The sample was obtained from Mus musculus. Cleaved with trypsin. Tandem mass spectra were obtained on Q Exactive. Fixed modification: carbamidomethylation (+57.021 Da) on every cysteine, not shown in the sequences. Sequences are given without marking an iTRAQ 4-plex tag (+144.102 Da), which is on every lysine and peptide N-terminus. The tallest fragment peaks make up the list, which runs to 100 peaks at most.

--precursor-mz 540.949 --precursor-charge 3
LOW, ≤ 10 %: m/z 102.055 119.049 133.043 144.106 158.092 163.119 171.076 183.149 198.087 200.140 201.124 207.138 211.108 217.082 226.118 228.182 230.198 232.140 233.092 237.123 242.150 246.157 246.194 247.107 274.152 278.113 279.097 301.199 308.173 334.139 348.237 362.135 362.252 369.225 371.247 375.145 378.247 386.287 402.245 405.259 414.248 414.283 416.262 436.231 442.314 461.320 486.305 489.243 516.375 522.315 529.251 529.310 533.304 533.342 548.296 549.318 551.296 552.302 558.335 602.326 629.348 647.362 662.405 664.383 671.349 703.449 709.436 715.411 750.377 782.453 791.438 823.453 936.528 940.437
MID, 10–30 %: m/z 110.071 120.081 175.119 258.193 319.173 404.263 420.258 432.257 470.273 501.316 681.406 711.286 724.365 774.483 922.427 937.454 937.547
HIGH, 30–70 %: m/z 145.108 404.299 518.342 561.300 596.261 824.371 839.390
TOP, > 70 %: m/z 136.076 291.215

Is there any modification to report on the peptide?
No modifications to list.

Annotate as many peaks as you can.
- 291.215: y1
- 404.299: y2
- 518.342: y3
- 681.406: y4
- 782.453: y5
- 232.140: b1
- 319.173: b2
- 432.257: b3
- 561.300: b4
- 724.365: b5
- 839.390: b6
- 940.437: b7
- 386.287: y2-H2O
- 501.316: y3-NH3
- 664.383: y4-NH3
- 414.248: b3-H2O
- 922.427: b7-H2O
- 404.263: a3
- 533.304: a4
- 201.124: int. SI
- 217.082: int. DT
- 278.113: int. YN
- 279.097: int. YD
- 102.055: imm E
- 136.076: imm Y
- 145.108: cleaved tag

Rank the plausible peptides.
1. SSIEYDTYNLK	confident

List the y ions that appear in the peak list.
y1, y2, y3, y4 and y5.